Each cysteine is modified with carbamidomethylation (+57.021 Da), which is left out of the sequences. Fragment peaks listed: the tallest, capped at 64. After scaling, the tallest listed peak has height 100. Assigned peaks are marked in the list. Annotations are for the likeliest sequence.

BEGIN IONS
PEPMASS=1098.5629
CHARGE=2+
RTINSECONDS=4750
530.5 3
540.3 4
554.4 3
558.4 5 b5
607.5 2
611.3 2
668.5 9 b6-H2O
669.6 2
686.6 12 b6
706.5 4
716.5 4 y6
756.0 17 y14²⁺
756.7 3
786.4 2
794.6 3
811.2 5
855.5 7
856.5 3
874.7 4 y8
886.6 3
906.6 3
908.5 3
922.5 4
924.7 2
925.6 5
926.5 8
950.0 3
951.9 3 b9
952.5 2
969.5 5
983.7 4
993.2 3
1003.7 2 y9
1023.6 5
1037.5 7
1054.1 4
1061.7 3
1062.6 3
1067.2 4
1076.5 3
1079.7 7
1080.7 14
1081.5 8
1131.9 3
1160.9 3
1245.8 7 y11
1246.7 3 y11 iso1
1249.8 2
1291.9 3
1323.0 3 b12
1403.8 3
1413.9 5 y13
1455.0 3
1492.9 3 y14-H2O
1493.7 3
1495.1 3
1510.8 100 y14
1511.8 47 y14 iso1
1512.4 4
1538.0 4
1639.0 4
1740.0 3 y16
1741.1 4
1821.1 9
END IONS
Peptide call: LVMLTQPPANQEGTWGQIGR
P(correct): 99%
Chemical formula: C96H154N28O29S
Monoisotopic mass: 2195.1157 Da
Bond coverage: 8 of 19
From protein: Acetyltransferase, GNAT family (MXAN_3054, Q1D7W1)
Protein positions: 69-88
Taxon: Myxococcus xanthus
Neutral mass: 2195.111 Da
Order not shown by the fragments: L1-L4, P8-A9, N10-Q11, G13-T14, W15-R20

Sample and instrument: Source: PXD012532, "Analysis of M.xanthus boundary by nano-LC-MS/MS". The sample was taken from Myxococcus xanthus DK 1622. Proteomics of Myxococcus xanthus colony boundaries formed between wild-type DK1622 and the incompatible immunity mutant ΔMXAN_0049 on agar plates. Cells from the boundary zone are compared with cells from non-boundary interaction zones (DK1622 against DK1622 and ΔMXAN_0049 against ΔMXAN_0049), with three biological replicates each. The proteins underwent trypsin digestion. Acquisition details: instrument LTQ Orbitrap Velos, fragmentation CID. Fragment masses are of low resolution, good to about 0.5 m/z.